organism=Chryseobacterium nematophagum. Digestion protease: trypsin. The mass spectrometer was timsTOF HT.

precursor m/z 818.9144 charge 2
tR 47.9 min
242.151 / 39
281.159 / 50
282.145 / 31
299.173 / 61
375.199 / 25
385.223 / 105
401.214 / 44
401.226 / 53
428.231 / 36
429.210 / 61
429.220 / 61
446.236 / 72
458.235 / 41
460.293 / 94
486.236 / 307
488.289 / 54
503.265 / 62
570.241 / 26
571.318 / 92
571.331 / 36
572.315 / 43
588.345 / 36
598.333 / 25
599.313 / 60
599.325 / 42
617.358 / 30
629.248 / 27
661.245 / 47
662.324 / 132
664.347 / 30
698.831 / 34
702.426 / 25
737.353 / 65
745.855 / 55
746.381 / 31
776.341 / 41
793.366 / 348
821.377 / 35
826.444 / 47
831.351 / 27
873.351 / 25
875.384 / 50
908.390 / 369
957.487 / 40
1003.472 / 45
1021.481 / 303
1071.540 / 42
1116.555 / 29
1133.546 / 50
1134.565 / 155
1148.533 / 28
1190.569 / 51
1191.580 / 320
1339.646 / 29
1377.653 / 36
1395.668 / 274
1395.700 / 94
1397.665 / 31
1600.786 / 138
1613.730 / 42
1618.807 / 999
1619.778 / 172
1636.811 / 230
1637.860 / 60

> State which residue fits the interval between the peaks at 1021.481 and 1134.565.
Measured gap 113.084 versus residue mass 113.084: a match to leucine or isoleucine (L/I).

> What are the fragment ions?
242.151 = b2, 281.159 = b3-H2O, 282.145 = b3-NH3, 299.173 = b3, 385.223 = y3, 428.231 = b4-H2O, 429.210 = b4-NH3, 446.236 = b4, 486.236 = b5-NH3, 503.265 = b5, 598.333 = b6-H2O, 599.313 = b6-NH3, 662.324 = y5, 737.353 = b13-NH3^2+, 745.855 = b13^2+, 746.381 = y13-NH3^2+, 776.341 = y6-NH3, 793.366 = y6, 826.444 = b8-H2O, 908.390 = y7, 957.487 = b9-H2O, 1003.472 = y8-H2O, 1021.481 = y8, 1071.540 = b10-H2O, 1116.555 = y9-H2O, 1134.565 = y9, 1191.580 = y10, 1377.653 = y12-H2O, 1395.668 = y12, 1636.811 = p

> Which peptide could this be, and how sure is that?
#1 QLGFGILDMNYHTK	0.99

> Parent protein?
oligopeptidase A (D1632_06340, A0A3M7LB48), residues 546 to 559 (other genes whose proteins hold it: 1).

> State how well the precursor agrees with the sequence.
Error +3.9 ppm vs. calculated m/z 818.9112.